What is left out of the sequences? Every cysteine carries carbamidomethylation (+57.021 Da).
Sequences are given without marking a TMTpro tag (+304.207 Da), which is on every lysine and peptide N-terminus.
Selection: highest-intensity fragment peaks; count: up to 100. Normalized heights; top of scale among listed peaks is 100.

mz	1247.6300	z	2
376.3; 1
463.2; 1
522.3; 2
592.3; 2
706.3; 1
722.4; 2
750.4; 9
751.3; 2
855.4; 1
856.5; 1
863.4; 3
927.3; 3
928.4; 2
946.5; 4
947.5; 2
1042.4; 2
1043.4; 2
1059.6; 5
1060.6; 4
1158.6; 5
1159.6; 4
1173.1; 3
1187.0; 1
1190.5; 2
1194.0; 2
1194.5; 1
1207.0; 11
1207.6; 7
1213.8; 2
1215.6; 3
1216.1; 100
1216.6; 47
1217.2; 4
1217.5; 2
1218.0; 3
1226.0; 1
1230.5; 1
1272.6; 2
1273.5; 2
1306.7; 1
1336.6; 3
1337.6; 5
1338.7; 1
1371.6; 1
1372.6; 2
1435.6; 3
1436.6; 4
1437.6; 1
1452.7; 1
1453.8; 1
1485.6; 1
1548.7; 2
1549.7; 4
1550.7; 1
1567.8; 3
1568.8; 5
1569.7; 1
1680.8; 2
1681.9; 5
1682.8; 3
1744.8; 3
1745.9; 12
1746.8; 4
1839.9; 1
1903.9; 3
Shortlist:
1. ASEGTPVIVFFDEM(ox)ESLFR - 0.90
Modified residues: oxidation on M14
Calculated mass: 2493.2422 Da
Error: +1.3 ppm
From protein: AAA ATPase forming ring-shaped complexes (arc, A0A291Q4L0)
Observed mass: 2493.245 Da
Fragment assignments: b(5) = 750.4; b(9) = 1158.6; b(8) = 1059.6; b(9) iso1 = 1159.6; b(7) = 946.5; b(12)-H2O = 1549.7; y(11) = 1435.6; y(7) = 927.3; b(12) = 1567.8; y(10) = 1336.6; y(14) = 1744.8; y(8) = 1042.4; y(8) iso1 = 1043.4; b(5) iso1 = 751.3; b(7) iso1 = 947.5; b(3) = 592.3; b(11) = 1452.7; b(2) = 463.2; b(12)-H2O iso1 = 1550.7

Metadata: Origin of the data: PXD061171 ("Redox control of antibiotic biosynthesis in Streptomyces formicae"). organism=Streptomyces formicae. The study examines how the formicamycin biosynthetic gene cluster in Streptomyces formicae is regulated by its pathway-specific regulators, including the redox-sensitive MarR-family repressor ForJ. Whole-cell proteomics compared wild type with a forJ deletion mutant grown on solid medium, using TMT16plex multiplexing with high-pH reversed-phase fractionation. Recorded for this sample: material: whole-cell biomass; medium: SFM agar; time: 5 days growth. The enzyme used for digestion was trypsin. Instrument used: Orbitrap Eclipse. Fragmentation used: CID. The fragment scans are low resolution (about ±0.5 m/z).